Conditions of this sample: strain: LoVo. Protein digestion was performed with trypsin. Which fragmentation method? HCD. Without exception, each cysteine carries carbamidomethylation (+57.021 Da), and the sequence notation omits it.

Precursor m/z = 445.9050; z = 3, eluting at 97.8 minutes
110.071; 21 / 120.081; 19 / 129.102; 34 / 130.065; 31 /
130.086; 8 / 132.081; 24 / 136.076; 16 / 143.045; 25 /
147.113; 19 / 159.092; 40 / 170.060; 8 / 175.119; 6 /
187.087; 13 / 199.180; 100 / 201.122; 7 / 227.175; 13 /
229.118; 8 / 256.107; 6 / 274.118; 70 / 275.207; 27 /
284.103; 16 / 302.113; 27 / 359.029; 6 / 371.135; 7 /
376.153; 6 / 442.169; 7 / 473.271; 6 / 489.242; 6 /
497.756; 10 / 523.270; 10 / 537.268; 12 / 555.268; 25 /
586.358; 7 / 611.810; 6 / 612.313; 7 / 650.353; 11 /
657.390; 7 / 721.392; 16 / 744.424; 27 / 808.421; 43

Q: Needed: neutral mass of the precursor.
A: The m/z less the proton mass (1.00728), all multiplied by 3, is 1334.693 Da.

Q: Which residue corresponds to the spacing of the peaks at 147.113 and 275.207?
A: Here the gap is 128.094, a match for lysine (K) with its residue mass of 128.095.

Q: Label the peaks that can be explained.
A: 147.113 (y1 +K), 275.207 (y2 +K), 537.268 (y4 +M(ox)D), 650.353 (y5 +L), 721.392 (y6 +A), 808.421 (y7 +S), 497.756 (y8 2+ +W), 555.268 (y9 2+ +D), 611.810 (y10 2+ +I), 227.175 (b2 +LI), 129.102 (y1-H2O), 130.086 (y1-NH3), 473.271 (y4-CH4SO), 586.358 (y5-CH4SO), 657.390 (y6-CH4SO), 744.424 (y7-CH4SO), 489.242 (y8-NH3 2+), 523.270 (y9-CH4SO 2+), 199.180 (a2), 201.122 (internal ID-CO), 229.118 (internal ID), 256.107 (internal WS-H2O), 274.118 (internal WS), 302.113 (internal DW), 376.153 (internal LM(ox)D), 159.092 (imm W), 612.313 (y10 2+ M+1)

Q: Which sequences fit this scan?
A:
1. LIDWSALM(ox)DKK | high

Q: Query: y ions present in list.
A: y1, y2, y4, y5, y6, y7, y8, y9 and y10.

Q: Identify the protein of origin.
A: Serine/threonine-protein kinase N2 (PKN2, Q16513), residues 918 to 928.